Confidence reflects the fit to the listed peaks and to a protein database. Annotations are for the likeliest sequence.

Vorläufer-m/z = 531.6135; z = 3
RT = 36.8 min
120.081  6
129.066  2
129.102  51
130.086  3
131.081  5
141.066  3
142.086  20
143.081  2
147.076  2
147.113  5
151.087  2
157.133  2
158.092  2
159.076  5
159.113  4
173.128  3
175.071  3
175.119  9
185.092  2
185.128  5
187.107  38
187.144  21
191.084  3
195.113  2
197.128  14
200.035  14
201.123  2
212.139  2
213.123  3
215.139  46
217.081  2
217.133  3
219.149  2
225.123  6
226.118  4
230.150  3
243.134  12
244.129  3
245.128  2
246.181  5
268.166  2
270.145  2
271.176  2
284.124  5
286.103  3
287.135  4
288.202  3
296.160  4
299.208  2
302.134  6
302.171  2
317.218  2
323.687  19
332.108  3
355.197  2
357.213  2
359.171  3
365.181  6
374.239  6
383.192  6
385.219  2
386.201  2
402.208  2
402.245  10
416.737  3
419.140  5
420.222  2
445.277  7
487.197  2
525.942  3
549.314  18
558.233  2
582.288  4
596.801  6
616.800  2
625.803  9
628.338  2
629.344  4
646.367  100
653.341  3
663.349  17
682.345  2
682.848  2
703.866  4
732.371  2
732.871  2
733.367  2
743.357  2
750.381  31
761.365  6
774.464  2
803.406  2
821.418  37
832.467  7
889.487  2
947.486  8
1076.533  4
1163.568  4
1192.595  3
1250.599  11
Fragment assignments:
- y(1), 175.12
- y(2), 288.20
- y(3), 402.25
- y(4), 549.31
- y(5), 646.37
- y(5) 2+, 323.69
- y(6), 832.47
- y(6) 2+, 416.74
- y(8), 1076.53
- y(9), 1163.57
- y(9) 2+, 582.29
- y(10), 1250.60
- y(10) 2+, 625.80
- y(11) 2+, 682.35
- y(12) 2+, 732.87
- b(2), 230.15
- b(7), 761.37
- y(1)-NH3, 158.09
- y(2)-NH3, 271.18
- y(3)-NH3, 385.22
- y(5)-NH3, 629.34
- y(10)-H2O 2+, 616.80
- b(2)-H2O, 212.14
- b(2)-NH3, 213.12
- b(7)-H2O, 743.36
- a(7), 733.37
- precursor-NH3 3+, 525.94
- int(TIS), 302.17
- int(SED), 332.11
- int(PFN), 359.17
- int(SSED), 419.14
- immonium F, 120.08
- y(11) 2+ isotope, 682.85
First choice: KTISSEDK[Carboxymethyl]PFNLR
Estimated probability: 75%
Observed mass: 1591.819 Da

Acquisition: Proteins were digested with trypsin. MS instrument: Orbitrap Exploris 480 | fragmentation: HCD.